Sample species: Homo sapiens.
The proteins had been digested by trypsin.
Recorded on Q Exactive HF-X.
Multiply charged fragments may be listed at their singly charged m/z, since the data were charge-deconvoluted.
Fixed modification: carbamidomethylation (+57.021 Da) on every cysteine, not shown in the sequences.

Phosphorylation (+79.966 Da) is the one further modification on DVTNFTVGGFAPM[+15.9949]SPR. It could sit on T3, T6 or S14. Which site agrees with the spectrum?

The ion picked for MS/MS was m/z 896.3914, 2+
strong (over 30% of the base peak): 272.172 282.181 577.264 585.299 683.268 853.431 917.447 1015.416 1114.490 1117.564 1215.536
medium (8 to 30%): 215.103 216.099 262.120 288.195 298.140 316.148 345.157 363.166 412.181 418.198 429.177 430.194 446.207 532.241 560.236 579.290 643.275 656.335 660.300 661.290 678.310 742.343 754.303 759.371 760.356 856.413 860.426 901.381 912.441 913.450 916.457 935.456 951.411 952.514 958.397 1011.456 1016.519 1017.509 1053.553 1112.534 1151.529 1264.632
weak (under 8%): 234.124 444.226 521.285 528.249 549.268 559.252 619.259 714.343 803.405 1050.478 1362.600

DVTNFTVGGFAPM[+15.9949]S[+79.9663]PR, with S14 as the site. Supporting ion data: y5+ at 683.268, y9+ at 1015.416 and y10+ at 1114.490. Fit: S14, not T6. Modification at S14 explains y5+ at 683.268, y9+ at 1015.416 and y11+ at 1215.536; modification at T3 does not.

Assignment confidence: very high
Labelled peaks:
mz,ion
215.103,b2+
216.099,int TN
234.124,int NF-CO
262.120,int NF
272.172,y2+
298.140,b3-H2O+
316.148,b3+
345.157,int TNF-H2O
363.166,int TNF
412.181,b4-H2O+
430.194,b4+
549.268,a5+
559.252,b5-H2O+
560.236,b5-NH3+
577.264,b5+
656.335,y6-H3PO4+
660.300,b6-H2O+
661.290,b6-NH3+
678.310,b6+
683.268,y5+
754.303,y6+
759.371,b7-H2O+
760.356,b7-NH3+
803.405,y7-H3PO4+
860.426,y8-H3PO4+
901.381,y7+
917.447,y9-H3PO4+
951.411,y9-CH4SO+
958.397,y8+
1015.416,y9+
1016.519,y10-H3PO4+
1050.478,y10-CH4SO+
1114.490,y10+
1117.564,y11-H3PO4+
1151.529,y11-CH4SO+
1215.536,y11+
1264.632,y12-H3PO4+
1362.600,y12+